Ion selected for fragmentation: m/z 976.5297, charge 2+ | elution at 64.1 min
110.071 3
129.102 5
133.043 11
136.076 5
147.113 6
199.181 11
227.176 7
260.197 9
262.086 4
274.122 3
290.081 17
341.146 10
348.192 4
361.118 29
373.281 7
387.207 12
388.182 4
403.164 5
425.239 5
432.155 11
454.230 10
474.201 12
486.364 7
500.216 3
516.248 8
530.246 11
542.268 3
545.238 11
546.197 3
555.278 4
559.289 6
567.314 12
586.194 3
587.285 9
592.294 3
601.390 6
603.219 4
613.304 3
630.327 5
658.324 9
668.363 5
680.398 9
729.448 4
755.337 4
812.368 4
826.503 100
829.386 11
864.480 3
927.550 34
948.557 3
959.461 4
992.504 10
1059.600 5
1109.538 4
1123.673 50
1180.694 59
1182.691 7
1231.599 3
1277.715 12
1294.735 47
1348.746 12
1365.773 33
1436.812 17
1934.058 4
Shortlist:
1. LIC(+57.02)EAANGPVTPGADIILK (confidence 0.99)
Formula: C86H146N22O27S
Precursor mass error: -0.0 ppm
Explained intensity: 84%
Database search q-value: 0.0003
Precursor neutral mass: 1951.045 Da
Ion assignments: 147.113 y1 | 260.197 y2 | 373.281 y3 | 486.364 y4 | 601.390 y5 | 729.448 y7 | 826.503 y8 | 927.550 y9 | 1123.673 y11 | 1180.694 y12 | 1294.735 y13 | 1365.773 y14 | 1436.812 y15 | 227.176 b2 | 387.207 b3 | 516.248 b4 | 587.285 b5 | 658.324 b6 | 829.386 b8 | 129.102 y1-H2O | 1277.715 y13-NH3 | 1348.746 y14-NH3 | 755.337 b7-NH3 | 812.368 b8-NH3 | 1109.538 b11-NH3 | 199.181 a2 | 559.289 a5 | 630.327 a6 | 262.086 int C(+57.02)E-CO | 274.122 int IC(+57.02) | 290.081 int C(+57.02)E | 341.146 int PGAD | 361.118 int C(+57.02)EA | 403.164 int IC(+57.02)E | 432.155 int C(+57.02)EAA | 454.230 int PGADI | 474.201 int IC(+57.02)EA | 567.314 int PGADII | 133.043 Imm-C(cam)

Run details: Protease: trypsin. Instrument of acquisition: Orbitrap Exploris 480.